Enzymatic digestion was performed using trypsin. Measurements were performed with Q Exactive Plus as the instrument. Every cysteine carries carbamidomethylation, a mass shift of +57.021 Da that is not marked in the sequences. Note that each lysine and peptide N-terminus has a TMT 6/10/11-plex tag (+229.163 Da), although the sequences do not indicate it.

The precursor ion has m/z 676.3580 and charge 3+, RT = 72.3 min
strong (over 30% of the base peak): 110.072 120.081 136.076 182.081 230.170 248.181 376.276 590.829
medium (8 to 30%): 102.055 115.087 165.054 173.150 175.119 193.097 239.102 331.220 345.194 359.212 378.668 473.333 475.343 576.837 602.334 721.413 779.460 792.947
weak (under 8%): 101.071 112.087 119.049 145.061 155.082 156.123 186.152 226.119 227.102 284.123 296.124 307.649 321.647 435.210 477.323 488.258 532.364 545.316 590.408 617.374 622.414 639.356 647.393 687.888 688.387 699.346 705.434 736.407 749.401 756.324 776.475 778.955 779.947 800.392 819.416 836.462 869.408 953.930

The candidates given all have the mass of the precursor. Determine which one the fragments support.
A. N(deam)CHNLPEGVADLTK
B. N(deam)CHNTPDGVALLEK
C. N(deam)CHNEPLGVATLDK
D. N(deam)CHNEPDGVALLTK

A
How many b and y ions match? 11 for A, 5 for B, 7 for C and 7 for D.

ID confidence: high, 99%
Fragment matches:
376.28	y1 +K
477.32	y2 +T
590.41	y3 +L
705.43	y4 +D
776.48	y5 +A
345.19	b1 +N(deam)
321.65	b3 2+ +CH
756.32	b4 +N
378.67	b4 2+
869.41	b5 +L
435.21	b5 2+
102.06	imm(E)
110.07	imm(H)
230.17	tag ion